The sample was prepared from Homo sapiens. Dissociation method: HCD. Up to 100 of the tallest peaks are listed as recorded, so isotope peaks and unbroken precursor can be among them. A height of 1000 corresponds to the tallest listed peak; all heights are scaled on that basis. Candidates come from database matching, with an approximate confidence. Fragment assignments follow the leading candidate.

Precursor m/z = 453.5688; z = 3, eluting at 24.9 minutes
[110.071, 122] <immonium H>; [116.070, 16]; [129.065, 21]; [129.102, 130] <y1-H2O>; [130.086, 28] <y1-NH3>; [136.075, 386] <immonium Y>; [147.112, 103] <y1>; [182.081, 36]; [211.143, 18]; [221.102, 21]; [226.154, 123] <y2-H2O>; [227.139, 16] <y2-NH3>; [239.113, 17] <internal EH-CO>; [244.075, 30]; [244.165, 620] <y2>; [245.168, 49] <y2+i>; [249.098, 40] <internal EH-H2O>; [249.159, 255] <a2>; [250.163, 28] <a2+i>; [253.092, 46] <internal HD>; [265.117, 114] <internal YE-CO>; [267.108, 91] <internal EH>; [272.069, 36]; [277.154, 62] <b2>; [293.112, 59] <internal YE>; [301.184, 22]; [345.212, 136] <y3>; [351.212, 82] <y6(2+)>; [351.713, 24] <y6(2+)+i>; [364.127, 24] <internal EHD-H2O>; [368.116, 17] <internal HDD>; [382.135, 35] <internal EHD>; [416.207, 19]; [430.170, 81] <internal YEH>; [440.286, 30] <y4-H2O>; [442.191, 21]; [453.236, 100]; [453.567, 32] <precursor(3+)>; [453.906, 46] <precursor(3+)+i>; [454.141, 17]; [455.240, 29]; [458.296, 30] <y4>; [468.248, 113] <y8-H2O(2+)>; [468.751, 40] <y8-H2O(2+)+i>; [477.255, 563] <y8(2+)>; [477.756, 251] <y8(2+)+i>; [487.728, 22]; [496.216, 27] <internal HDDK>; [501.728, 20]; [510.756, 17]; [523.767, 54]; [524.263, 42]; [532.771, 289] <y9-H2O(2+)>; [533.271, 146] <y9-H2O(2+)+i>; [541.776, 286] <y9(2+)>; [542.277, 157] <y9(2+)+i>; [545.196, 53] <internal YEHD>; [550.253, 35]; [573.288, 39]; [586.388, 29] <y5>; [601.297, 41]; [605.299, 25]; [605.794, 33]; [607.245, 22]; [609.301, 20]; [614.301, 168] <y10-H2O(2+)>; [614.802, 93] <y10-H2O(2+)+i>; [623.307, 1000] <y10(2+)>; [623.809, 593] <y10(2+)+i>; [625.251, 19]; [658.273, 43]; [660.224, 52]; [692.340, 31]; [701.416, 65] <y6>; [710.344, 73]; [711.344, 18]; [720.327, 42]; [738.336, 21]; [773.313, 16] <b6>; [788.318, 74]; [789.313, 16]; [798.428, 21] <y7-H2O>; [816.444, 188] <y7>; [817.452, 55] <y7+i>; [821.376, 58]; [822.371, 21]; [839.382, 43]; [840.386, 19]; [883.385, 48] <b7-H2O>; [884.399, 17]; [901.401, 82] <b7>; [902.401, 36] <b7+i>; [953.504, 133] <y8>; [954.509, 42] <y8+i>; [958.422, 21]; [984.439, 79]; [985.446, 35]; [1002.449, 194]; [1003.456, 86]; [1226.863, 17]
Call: IYEHDDKLTPK
Confidence: almost certain
Mods: none | Intensity explained: 81% | Bonds covered: 10 of 10 | Organism: Homo sapiens | Neutral mass: 1357.685 Da | Order not fixed by the main ion series: none